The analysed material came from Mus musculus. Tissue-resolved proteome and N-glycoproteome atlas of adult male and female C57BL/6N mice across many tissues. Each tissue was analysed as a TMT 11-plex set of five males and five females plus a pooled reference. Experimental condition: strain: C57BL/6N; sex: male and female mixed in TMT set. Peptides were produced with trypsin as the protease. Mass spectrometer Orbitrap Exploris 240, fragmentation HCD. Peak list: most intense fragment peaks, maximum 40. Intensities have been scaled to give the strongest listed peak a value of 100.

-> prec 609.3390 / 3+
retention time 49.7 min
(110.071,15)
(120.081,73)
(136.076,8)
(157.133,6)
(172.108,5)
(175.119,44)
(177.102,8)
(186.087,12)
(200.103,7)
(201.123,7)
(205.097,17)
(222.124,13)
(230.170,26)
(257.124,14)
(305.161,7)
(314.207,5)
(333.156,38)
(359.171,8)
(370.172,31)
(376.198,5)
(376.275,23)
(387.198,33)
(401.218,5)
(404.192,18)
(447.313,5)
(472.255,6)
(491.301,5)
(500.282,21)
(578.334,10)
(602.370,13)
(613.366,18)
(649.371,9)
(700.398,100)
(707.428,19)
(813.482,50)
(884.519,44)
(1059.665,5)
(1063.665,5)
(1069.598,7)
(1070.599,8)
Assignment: INGEWHTIILASDK[TMT6plex]
P(correct): 65%
Alternatives: anything else 35%
What each peak is: 230.170 (tag ion); 376.275 (y1); 110.071 (immonium H); 578.334 (y3); 649.371 (y4); 491.301 (y2)